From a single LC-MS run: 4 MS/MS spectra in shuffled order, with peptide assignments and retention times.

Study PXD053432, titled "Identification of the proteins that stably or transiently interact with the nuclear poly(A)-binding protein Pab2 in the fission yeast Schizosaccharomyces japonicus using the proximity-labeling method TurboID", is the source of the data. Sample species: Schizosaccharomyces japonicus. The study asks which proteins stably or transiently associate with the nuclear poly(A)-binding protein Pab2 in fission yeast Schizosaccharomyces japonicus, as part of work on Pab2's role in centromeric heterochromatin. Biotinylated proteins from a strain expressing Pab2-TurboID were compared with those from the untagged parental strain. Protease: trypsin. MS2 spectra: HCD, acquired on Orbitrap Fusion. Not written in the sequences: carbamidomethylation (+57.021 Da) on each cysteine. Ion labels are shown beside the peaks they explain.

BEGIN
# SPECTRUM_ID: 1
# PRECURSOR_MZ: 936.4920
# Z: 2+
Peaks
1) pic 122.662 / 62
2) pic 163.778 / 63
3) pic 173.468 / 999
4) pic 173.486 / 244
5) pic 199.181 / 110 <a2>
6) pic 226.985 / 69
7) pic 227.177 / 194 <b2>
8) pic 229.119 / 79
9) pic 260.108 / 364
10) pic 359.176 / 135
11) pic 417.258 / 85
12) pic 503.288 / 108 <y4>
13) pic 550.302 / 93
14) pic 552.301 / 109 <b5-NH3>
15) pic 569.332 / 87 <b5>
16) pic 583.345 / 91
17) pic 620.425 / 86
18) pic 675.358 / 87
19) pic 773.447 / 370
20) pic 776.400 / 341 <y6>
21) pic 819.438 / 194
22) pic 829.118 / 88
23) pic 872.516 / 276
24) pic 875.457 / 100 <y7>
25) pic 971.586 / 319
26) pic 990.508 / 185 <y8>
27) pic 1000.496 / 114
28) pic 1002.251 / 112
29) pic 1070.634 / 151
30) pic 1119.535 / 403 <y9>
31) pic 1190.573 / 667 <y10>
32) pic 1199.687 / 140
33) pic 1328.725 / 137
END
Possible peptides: {"LIVENLAEDVSWQDLK": "high"}
Eluted at 58.3 min

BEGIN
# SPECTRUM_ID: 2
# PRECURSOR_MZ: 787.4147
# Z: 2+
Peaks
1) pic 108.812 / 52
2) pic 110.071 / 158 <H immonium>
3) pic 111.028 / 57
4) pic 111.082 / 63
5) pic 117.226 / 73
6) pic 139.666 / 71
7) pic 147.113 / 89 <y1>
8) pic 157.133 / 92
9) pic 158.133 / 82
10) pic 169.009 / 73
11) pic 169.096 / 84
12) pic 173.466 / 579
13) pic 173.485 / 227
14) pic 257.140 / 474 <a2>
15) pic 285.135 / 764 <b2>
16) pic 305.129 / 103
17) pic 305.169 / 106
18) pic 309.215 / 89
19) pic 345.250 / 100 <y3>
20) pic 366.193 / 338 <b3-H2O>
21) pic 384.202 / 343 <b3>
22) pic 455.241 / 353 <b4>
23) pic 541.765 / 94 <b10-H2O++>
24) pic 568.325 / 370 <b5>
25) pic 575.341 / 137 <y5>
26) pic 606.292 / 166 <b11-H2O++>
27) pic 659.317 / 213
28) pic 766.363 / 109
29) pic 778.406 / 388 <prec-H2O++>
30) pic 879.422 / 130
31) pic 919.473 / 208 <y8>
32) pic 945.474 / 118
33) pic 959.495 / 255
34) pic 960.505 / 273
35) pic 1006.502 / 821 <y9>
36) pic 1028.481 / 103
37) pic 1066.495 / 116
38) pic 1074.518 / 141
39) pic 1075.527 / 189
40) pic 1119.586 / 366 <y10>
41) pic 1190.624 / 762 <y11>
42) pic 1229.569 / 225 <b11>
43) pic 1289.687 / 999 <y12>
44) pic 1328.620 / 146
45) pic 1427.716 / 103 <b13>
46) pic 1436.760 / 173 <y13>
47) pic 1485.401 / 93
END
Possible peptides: {"HFVALSTNETEVVK": "high"}
Eluted at 32.6 min

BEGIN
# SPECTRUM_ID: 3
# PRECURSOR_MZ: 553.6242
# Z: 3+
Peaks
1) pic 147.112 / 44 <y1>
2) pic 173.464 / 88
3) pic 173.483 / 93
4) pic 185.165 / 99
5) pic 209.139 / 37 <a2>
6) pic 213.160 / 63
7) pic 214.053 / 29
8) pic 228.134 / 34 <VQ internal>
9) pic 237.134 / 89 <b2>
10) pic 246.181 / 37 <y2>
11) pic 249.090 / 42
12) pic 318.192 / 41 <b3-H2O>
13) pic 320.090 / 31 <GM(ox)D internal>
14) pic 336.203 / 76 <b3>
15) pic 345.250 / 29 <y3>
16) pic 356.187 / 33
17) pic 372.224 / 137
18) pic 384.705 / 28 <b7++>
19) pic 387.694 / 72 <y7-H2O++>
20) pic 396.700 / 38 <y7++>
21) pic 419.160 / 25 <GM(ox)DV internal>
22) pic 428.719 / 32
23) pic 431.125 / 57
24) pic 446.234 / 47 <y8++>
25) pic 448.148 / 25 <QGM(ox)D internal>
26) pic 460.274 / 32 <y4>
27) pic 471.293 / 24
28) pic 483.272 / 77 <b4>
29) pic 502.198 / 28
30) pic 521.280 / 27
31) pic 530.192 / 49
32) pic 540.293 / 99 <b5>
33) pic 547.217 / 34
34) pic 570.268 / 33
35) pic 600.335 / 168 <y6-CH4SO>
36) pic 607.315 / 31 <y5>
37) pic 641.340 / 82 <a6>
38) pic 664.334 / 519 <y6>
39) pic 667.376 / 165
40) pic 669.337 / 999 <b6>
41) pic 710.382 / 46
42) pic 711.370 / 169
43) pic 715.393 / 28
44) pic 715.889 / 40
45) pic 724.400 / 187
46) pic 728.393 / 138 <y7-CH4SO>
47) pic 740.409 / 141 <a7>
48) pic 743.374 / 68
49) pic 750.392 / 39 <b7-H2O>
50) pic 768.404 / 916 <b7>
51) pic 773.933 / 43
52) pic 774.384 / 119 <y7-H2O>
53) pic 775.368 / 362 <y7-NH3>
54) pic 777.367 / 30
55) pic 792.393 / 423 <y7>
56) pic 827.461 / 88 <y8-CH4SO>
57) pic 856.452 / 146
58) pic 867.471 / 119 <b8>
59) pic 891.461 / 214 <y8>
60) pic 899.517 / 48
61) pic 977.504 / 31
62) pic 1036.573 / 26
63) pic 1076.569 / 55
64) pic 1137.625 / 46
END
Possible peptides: {"HVVFGEVVQGM(ox)DVVK": "high"}
Another precursor seems to contribute: IVNPVTHTEVVVPQK, charge 3, m/z 553.99; its peaks: b2 213.160, y3 372.224, y4 471.293, y8 899.517, y9 1036.573, y10 1137.625
Eluted at 36.2 min

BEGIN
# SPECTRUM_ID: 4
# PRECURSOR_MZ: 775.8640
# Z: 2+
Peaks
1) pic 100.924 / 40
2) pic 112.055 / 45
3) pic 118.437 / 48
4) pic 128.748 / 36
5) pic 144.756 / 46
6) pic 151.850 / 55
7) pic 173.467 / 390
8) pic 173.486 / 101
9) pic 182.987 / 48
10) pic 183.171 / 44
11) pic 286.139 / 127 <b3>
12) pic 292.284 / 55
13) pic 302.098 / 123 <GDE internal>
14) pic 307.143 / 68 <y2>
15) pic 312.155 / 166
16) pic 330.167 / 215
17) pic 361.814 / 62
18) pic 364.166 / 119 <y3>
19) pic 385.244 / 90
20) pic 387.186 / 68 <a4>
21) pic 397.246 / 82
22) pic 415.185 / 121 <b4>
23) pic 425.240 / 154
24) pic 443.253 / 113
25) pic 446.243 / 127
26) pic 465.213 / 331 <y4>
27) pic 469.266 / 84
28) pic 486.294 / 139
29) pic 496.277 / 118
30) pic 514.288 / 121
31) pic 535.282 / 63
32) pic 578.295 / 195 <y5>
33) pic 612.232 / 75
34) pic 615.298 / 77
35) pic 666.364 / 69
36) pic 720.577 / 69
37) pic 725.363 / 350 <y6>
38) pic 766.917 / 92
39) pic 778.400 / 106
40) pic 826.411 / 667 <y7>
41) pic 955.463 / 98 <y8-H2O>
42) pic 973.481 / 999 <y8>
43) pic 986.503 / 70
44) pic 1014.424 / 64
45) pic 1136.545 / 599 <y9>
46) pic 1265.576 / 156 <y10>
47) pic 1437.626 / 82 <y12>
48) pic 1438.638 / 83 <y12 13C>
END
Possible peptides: {"IGDEYFTFLTGCK": "high"}
Eluted at 55.5 min